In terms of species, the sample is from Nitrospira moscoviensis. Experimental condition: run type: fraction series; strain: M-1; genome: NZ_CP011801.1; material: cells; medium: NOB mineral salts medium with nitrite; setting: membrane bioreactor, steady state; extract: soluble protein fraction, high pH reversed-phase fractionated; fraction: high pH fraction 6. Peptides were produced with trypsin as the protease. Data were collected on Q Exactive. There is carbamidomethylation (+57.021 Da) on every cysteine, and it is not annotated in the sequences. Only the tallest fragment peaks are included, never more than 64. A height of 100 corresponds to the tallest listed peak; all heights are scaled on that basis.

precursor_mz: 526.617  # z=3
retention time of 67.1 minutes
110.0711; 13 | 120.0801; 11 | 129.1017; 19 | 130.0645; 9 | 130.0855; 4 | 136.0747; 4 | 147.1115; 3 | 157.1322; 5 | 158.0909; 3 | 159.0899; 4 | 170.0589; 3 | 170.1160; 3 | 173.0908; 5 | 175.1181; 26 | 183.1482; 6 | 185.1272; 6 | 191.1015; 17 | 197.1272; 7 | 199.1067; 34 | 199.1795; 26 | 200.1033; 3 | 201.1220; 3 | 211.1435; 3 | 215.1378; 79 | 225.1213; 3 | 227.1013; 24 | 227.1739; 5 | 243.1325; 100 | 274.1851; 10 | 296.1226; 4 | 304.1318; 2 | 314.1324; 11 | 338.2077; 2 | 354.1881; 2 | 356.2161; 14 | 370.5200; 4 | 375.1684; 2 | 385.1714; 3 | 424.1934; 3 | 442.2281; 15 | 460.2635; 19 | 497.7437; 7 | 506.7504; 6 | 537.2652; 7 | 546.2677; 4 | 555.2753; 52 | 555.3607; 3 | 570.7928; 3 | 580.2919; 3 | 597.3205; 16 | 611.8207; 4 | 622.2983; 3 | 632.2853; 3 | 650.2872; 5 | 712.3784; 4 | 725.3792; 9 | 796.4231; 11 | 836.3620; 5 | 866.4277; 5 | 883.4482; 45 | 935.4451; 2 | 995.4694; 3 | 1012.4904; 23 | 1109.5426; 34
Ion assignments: 110.0711: imm. H, 158.0909: y1-NH3, 159.0899: imm. W, 175.1181: y1, 183.1482: int LP-CO, 199.1067: int PE-CO, 199.1795: int LL-CO, 200.1033: int AQ, 211.1435: int LP, 215.1378: a2, 225.1213: b2-H2O, 227.1013: int PE, 227.1739: int LL, 243.1325: b2, 274.1851: y2, 296.1226: int PES-H2O, 314.1324: int PES, 338.2077: b3-H2O, 356.2161: b3, 385.1714: int PESA, 424.1934: int SAQH, 442.2281: y7(2+), 460.2635: y3, 497.7437: y8-H2O(2+), 506.7504: y8(2+), 546.2677: y9-H2O(2+), 555.2753: y9(2+), 580.2919: y4-NH3, 597.3205: y4, 611.8207: y10(2+), 650.2872: int PESAQH, 725.3792: y5, 796.4231: y6, 866.4277: y7-NH3, 883.4482: y7, 995.4694: y8-NH3, 1012.4904: y8, 1109.5426: y9
Peptide call: LELLPESAQHWVR (near certain, 99%)
Intensity explained: 82%; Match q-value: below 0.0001; Taxon: Nitrospira moscoviensis; Measured neutral mass: 1576.829 Da; Order not shown by the fragments: L1-E2